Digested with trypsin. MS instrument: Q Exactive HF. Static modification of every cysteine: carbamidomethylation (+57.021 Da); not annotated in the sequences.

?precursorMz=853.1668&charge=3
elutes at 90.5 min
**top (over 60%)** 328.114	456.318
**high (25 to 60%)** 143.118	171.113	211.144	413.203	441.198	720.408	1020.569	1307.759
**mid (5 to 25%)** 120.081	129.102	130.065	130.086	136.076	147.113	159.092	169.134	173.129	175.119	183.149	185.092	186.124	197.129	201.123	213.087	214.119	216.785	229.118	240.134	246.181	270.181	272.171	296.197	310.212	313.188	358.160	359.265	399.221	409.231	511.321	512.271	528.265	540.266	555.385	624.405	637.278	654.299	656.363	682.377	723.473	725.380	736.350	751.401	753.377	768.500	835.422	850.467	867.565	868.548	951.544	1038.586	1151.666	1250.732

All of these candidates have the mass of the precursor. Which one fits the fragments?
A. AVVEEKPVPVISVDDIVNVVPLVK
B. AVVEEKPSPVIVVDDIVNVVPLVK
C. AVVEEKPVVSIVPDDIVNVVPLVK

The answer is AVVEEKPVVSIVPDDIVNVVPLVK, option C.

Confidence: 0.99
Annotated peaks: y1-18 (129.102), y1-17 (130.086), a2 (143.118), y1 (147.113), internal PV-28 (169.134), b2 (171.113), internal SI-28 (173.129), internal PL-28 (183.149), internal PD-28 (185.092), internal VN-28 (186.124), internal PV (197.129), internal SI (201.123), internal PL (211.144), internal PD (213.087), internal VN (214.119), internal VE (229.118), y2 (246.181), b3 (270.181), internal PVV (296.197), internal IVP (310.212), internal VNV (313.188), internal PDD (328.114), internal VEE (358.160), y3 (359.265), b4 (399.221), internal PDDI (441.198), y4 (456.318), b5 (528.265), internal PDDIV (540.266), y5 (555.385), b6 (656.363), y7 (768.500), y8 (867.565), b9 (951.544), b10-18 (1020.569), b10 (1038.586), b11 (1151.666), b12 (1250.732), y12 (1307.759)